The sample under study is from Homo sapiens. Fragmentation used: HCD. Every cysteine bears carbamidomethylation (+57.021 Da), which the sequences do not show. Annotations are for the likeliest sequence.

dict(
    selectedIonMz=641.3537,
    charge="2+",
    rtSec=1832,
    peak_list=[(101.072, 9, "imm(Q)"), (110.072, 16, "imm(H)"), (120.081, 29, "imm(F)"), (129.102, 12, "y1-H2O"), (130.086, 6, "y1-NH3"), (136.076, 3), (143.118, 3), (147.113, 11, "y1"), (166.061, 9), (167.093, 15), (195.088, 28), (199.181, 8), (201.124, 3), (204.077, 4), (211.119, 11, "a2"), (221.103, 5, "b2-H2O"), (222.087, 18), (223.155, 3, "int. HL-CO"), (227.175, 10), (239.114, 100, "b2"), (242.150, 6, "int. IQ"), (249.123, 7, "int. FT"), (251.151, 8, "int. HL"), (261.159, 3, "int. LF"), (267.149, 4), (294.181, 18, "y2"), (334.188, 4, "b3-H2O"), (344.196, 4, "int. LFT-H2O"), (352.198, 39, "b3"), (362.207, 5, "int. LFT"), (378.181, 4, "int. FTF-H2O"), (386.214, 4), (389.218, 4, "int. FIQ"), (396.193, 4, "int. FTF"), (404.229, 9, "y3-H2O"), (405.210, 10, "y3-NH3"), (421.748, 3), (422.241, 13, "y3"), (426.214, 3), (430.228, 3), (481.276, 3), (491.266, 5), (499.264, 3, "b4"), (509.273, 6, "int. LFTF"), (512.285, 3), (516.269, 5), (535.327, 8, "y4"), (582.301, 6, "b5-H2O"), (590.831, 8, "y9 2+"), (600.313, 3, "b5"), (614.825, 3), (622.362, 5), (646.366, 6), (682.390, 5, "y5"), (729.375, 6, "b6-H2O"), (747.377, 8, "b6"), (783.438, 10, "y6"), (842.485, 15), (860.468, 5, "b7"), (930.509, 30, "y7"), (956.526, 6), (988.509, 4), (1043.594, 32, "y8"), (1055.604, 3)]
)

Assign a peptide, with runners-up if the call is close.
* THLFTFIQFK | 99%